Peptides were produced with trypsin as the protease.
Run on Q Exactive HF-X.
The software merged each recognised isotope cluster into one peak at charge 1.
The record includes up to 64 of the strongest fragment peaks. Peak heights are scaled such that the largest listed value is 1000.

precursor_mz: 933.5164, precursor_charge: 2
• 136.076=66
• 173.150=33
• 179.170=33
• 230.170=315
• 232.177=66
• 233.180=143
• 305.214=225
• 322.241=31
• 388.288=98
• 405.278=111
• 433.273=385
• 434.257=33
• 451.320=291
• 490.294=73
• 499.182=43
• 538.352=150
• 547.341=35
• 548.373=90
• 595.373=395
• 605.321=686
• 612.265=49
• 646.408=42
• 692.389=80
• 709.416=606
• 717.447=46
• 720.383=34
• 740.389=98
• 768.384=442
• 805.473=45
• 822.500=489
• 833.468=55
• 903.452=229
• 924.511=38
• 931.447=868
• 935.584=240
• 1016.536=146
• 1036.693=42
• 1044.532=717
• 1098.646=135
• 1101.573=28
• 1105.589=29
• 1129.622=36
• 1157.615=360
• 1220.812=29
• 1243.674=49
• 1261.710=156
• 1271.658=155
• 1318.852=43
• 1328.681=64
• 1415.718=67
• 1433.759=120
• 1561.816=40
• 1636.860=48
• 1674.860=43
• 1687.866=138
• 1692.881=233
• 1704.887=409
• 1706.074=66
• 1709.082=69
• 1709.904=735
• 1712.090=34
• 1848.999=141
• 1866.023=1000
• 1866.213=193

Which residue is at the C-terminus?
Lysine (K).

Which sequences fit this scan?
[+304.2071]-QGDYYIINGSK[+304.2071]
Match probability: 0.99

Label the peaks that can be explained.
136.076 immonium Y
305.214 tag ion
405.278 a1
433.273 b1
451.320 y1
490.294 b2
499.182 internal GDYY
538.352 y2
595.373 y3
605.321 b3
692.389 y4-NH3
709.416 y4
740.389 a4
768.384 b4
805.473 y5-NH3
822.500 y5
903.452 a5
924.511 precursor-H2O²⁺
931.447 b5
935.584 y6
1016.536 a6
1044.532 b6
1098.646 y7
1129.622 a7
1157.615 b7
1261.710 y8
1271.658 b8
1328.681 b9
1415.718 b10
1433.759 y10
1866.023 precursor

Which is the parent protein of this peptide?
Short/branched chain specific acyl-CoA dehydrogenase, mitochondrial (ACADSB, A0A9F2PL75), residues 196 to 206.

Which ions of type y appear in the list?
y1, y2, y3, y4, y5, y6, y7, y8 and y10.

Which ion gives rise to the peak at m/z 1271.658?
The peak at m/z 1271.658 is b8: the first 8 residues (QGDYYIIN), charge 1+.

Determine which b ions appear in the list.
b1, b2, b3, b4, b5, b6, b7, b8, b9 and b10.